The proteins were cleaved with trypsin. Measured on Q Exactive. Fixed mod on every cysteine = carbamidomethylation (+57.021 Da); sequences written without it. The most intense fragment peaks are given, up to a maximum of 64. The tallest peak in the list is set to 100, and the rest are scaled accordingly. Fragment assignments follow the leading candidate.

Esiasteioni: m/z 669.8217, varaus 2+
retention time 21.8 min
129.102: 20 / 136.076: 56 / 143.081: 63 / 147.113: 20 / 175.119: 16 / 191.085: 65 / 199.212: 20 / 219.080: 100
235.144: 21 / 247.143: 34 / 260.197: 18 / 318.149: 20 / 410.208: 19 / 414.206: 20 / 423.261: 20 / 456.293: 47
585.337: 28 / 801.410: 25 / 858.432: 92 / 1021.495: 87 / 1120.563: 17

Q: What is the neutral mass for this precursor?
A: M = (m/z − 1.00728) × 2 = 1337.629 Da.

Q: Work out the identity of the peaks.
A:
y1 +R 175.119
y4 +PLA 456.293
y5 +E 585.337
y7 +SE 801.410
y8 +G 858.432
y9 +Y 1021.495
y10 +V 1120.563
b2 +SM 219.080
b3 +V 318.149
a2 191.085
imm(Y) 136.076

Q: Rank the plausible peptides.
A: SMVYGSEEPLAR (high)